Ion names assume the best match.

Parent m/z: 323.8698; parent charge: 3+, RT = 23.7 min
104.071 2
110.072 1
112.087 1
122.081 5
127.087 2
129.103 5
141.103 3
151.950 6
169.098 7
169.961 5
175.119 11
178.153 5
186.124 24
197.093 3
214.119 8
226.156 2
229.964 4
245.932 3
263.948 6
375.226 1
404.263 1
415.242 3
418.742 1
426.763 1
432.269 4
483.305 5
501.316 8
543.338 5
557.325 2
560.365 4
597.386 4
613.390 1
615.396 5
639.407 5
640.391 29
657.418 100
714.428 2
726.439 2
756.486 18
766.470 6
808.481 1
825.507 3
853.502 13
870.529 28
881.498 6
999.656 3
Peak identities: 175.119 is y1 +R; 432.269 is y3 +TR; 560.365 is y4 +K; 657.418 is y5 +P; 756.486 is y6 +V; 870.529 is y7 +N; 214.119 is b2 +VN; 415.242 is y3-NH3; 543.338 is y4-NH3; 639.407 is y5-H2O; 640.391 is y5-NH3; 853.502 is y7-NH3; 426.763 is y7-H2O++; 197.093 is b2-NH3; 186.124 is a2; 226.156 is internal-PK; 483.305 is internal-PKTR; 112.087 is imm(R-NH3)
Shortlist:
  VNVPKTRR [confident, 99%]
Mods: none
Elemental formula: C41H76N16O11
Precursor error: -0.4 ppm
Matched intensity: 73%
Bond coverage: 6 of 7
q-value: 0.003
Order not fixed by the main ion series: T6-R7

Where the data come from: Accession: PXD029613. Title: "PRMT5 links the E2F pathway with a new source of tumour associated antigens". Origin (species): Homo sapiens. Experimental condition: strain: HCT116; material: colon cancer cells. There was no protease digestion in this experiment. Instrument | Orbitrap Fusion Lumos.